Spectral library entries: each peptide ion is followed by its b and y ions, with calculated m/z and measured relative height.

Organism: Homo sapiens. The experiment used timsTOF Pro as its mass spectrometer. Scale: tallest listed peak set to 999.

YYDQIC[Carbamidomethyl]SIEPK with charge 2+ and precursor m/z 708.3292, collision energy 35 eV
442.161	999	b3
486.292	330	y4
573.324	873	y5
733.355	640	y6
846.439	466	y7
930.366	640	b7
974.498	921	y8
1089.525	592	y9
1172.493	514	b9
1252.588	330	y10

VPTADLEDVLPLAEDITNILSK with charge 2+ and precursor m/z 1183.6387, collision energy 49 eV
234.145	138	y2
298.176	219	b3
347.229	353	y3
369.213	88	b4
460.313	219	y4
484.240	291	b5
574.356	205	y5
597.324	594	b6
675.404	158	y6
726.367	395	b7
788.488	124	y7
841.394	650	b8
903.515	100	y8
940.462	981	b9
1032.557	273	y9
1053.546	999	b10
1103.594	339	y10
1150.599	155	b11
1216.678	86	y11
1263.683	187	b12
1313.731	522	y12
1334.720	132	b13
1426.815	287	y13
1463.763	106	b14
1525.884	243	y14
1578.790	347	b15
1640.911	82	y15

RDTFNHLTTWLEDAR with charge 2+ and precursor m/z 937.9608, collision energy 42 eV
634.294	796	b5
771.353	999	b6
789.389	574	y6
1272.612	934	b10
1355.670	546	y11
1629.766	83	b13

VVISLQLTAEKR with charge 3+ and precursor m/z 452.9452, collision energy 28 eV
303.214	999	y2
432.257	444	y3
503.294	650	y4
523.304	650	y9^2
579.846	793	y10^2
604.341	888	y5
717.425	769	y6
845.484	412	y7
958.568	206	y8
1045.600	531	y9

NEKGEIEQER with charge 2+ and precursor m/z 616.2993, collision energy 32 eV
671.336	505	b6
803.389	999	y6
860.411	670	y7
988.506	118	y8
1057.480	599	b9
1117.548	987	y9